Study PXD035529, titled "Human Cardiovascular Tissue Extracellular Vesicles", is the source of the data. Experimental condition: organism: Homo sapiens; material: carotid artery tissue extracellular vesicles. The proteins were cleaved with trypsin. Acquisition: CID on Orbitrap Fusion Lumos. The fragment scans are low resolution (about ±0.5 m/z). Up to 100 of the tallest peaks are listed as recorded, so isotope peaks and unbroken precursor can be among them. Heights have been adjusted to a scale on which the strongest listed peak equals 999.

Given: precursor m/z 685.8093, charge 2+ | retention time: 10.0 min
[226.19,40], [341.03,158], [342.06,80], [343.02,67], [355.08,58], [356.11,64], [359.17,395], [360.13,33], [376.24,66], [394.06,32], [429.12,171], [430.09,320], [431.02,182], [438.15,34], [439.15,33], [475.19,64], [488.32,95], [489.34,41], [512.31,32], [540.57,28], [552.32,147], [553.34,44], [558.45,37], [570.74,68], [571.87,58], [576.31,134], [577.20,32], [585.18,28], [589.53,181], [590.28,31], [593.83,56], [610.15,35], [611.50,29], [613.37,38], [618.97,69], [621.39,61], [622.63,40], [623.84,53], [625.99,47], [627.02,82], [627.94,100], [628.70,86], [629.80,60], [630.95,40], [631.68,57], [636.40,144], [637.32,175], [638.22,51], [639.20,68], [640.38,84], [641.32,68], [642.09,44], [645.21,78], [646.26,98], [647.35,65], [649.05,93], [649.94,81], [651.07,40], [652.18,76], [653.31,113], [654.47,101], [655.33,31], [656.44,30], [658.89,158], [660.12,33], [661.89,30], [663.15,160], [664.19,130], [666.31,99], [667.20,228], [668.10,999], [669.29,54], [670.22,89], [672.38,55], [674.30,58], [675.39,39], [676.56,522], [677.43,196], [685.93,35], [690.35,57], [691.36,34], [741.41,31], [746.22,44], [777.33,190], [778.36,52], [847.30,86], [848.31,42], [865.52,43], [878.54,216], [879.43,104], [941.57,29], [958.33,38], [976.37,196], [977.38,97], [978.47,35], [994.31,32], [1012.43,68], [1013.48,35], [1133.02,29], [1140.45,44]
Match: ETM[Dioxidation]VTSTTEPSR
Confidence: 0.90
Elemental formula: C53H91N15O25S | Calculated mass: 1369.6031 Da | Taxon: Homo sapiens | Neutral mass: 1369.604 Da | Residues whose order the peaks leave open: E1-M3, P10-R12
Assignments: 676.56 [precursor-H2O(2+)] | 359.17 [y3] | 878.54 [y8] | 777.33 [y7] | 589.53 [y5] | 576.31 [b5-H2O] | 653.31 [a6] | 879.43 [y8 isotope] | 488.32 [y4] | 1012.43 [b9] | 376.24 [b3-H2O] | 475.19 [b4-H2O] | 690.35 [y6] | 672.38 [y6-H2O] | 778.36 [y7 isotope] | 1013.48 [b9 isotope] | 360.13 [y3 isotope] | 577.20 [b5-H2O isotope] | 394.06 [b3]